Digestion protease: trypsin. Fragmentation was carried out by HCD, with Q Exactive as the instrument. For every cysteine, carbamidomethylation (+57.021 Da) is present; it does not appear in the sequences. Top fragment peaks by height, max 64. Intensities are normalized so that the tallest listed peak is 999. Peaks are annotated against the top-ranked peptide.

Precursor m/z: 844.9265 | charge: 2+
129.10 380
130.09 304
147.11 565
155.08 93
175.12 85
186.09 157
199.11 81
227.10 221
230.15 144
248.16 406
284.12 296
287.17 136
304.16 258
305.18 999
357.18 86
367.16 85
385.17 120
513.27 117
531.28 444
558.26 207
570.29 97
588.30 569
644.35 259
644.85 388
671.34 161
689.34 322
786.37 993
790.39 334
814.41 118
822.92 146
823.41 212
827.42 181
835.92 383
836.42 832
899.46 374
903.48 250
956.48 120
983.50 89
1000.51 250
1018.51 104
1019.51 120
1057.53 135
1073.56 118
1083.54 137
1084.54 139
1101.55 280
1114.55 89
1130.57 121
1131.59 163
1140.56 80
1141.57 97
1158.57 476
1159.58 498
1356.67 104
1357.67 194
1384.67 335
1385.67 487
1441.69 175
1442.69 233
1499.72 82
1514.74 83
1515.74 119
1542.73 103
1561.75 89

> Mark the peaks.
147.11: y1; 248.16: y2; 305.18: y3; 531.28: y5; 588.30: y6; 689.34: y7; 790.39: y8; 903.48: y9; 1018.51: y10; 1131.59: y11; 644.35: y12^2; 186.09: b2; 558.26: b5; 786.37: b7; 899.46: b8; 1000.51: b9; 1101.55: b10; 1158.57: b11; 1384.67: b13; 1441.69: b14; 1542.73: b15; 129.10: y1-H2O; 130.09: y1-NH3; 230.15: y2-H2O; 287.17: y3-H2O; 513.27: y5-H2O; 570.29: y6-H2O; 1114.55: y11-NH3; 1083.54: b10-H2O; 1140.56: b11-H2O; 1073.56: a10; 1130.57: a11; 1356.67: a13; 1514.74: a15; 835.92: parent-H2O^2; 155.08: internal GP; 199.11: internal PE-CO; 227.10: internal PE; 284.12: internal GPE; 357.18: internal TTGP; 385.17: internal TGPE; 644.85: y12^2 13C; 1019.51: y10 13C; 1084.54: b10-H2O 13C; 1141.57: b11-H2O 13C; 1159.58: b11 13C; 1385.67: b13 13C; 1442.69: b14 13C; 1515.74: a15 13C

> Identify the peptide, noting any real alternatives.
ANTDRLDITTGPEGTK
P(correct): 0.99
Alternative assignments: none

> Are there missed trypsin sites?
It contains 1, located after R5.

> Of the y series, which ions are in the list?
y1, y2, y3, y5, y6, y7, y8, y9, y10, y11 and y12.

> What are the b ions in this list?
b2, b5, b7, b8, b9, b10, b11, b13, b14 and b15.

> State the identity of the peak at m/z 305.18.
Assignment for m/z 305.18: y3, i.e. the last 3 residues (GTK), charge 1+.